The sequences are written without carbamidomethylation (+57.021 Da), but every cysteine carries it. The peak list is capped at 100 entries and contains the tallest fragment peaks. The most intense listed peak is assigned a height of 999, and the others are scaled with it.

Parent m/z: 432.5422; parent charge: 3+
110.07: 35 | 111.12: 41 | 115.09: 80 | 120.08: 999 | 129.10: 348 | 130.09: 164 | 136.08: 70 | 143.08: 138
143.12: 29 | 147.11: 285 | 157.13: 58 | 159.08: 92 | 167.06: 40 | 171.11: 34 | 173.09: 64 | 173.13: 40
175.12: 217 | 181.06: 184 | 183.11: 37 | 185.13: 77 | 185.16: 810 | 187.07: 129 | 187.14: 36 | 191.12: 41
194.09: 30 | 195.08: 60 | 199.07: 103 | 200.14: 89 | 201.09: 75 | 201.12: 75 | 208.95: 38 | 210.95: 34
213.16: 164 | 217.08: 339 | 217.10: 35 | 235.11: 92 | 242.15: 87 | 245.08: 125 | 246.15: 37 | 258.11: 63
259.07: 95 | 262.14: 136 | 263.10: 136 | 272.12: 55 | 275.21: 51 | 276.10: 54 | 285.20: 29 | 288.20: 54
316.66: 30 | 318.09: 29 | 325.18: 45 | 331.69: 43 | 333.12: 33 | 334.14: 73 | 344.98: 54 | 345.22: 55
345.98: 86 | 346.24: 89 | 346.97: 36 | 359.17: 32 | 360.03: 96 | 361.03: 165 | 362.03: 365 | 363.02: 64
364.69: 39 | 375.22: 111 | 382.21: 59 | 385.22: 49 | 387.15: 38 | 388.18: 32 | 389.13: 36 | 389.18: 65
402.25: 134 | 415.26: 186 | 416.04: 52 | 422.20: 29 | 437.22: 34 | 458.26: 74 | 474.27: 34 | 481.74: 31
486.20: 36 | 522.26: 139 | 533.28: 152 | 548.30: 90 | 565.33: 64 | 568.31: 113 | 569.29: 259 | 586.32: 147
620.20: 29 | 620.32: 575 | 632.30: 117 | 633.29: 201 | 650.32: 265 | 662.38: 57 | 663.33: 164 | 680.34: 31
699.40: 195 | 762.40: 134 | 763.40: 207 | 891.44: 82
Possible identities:
1. FDAAEVDSDAKK (99%)
Mods: none; Monoisotopic mass: 1294.6041 Da; Mass error: +0.5 ppm; Intensity explained: 28%; Neutral mass: 1294.605 Da; Order taken from the database: F1-D2, S8-D9
Fragment annotation: 147.11 y1 | 275.21 y2 | 346.24 y3 | 548.30 y5 | 663.33 y6 | 762.40 y7 | 891.44 y8 | 481.74 y9++ | 263.10 b2 | 334.14 b3 | 633.29 b6 | 129.10 y1-H2O | 130.09 y1-NH3 | 437.22 y8-H2O++ | 235.11 a2 | 258.11 internal-DAA | 272.12 internal-AAE | 318.09 internal-DSD | 387.15 internal-DAAE | 389.13 internal-DSDA | 120.08 F immonium

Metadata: Enzyme: trypsin. The mass spectrometer used was Q Exactive, with HCD as the fragmentation method.